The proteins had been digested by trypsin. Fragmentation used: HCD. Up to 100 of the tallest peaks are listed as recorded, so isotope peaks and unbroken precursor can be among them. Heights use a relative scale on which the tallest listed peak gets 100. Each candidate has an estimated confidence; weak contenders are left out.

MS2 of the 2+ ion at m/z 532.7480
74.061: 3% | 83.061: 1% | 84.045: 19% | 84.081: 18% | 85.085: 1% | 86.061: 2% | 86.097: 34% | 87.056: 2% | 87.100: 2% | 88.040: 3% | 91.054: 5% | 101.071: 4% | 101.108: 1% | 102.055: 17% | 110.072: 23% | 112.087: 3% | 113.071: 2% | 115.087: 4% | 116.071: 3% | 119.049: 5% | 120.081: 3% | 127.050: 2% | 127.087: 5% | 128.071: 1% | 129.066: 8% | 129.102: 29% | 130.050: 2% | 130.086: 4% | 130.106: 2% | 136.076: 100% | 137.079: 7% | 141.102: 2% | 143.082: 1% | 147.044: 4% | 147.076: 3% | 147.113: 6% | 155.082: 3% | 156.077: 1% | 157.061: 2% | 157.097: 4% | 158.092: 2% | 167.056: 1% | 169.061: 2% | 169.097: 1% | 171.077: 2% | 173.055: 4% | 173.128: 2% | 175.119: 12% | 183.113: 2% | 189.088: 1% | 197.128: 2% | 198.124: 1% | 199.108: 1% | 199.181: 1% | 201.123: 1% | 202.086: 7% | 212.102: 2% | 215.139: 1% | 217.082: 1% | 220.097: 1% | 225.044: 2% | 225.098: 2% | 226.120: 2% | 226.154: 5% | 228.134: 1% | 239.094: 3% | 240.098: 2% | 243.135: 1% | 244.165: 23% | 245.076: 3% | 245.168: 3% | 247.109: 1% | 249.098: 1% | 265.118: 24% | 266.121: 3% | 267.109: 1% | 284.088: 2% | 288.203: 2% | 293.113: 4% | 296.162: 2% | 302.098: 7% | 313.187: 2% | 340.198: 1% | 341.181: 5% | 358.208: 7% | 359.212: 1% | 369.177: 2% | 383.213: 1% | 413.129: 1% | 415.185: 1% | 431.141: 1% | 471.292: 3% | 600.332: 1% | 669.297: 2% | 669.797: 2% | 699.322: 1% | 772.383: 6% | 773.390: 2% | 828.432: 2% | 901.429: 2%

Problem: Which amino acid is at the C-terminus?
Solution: K (lysine).

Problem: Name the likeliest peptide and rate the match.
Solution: YEGDEINPK
Estimated confidence: near certain, 99%

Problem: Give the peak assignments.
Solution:
* 136.076 = imm(Y)
* 86.097 = imm(L/I)
* 129.102 = y1-H2O
* 265.118 = a2
* 244.165 = y2
* 84.045 = imm(E-H2O)
* 84.081 = imm(K-NH3)
* 102.055 = imm(E)
* 137.079 = imm(Y) iso1
* 358.208 = y3
* 302.098 = internal EGD
* 147.113 = y1
* 772.383 = y7
* 341.181 = y3-NH3
* 226.154 = y2-H2O
* 293.113 = b2
* 173.055 = internal GD
* 130.086 = y1-NH3
* 266.121 = a2 iso1
* 88.040 = imm(D)
* 471.292 = y4
* 245.076 = internal DE
* 245.168 = y2 iso1
* 773.390 = y7 iso1
* 87.056 = imm(N)
* 901.429 = y8
* 284.088 = internal EGD-H2O
* 212.102 = internal NP
* 130.106 = y1-H2O iso1
* 87.100 = imm(L/I) iso1
* 243.135 = internal EI
* 415.185 = internal GDEI
* 600.332 = y5
* 431.141 = internal EGDE
* 228.134 = internal IN
* 215.139 = internal EI-CO
* 101.108 = imm(K)
* 359.212 = y3 iso1
* 340.198 = y3-H2O
* 217.082 = internal DE-CO
* 85.085 = imm(K-NH3) iso1

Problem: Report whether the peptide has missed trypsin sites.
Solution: Missed cleavages: none.

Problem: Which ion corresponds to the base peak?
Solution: The peak at m/z 136.076 belongs to imm(Y), i.e. the immonium ion of tyrosine.

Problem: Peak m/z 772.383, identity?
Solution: Ion: y7. m/z: 772.383. Corresponds to the last 7 residues (GDEINPK), charge 1+.

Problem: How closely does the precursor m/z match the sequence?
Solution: The m/z should be 532.7484 in theory, so the error is -0.7 ppm.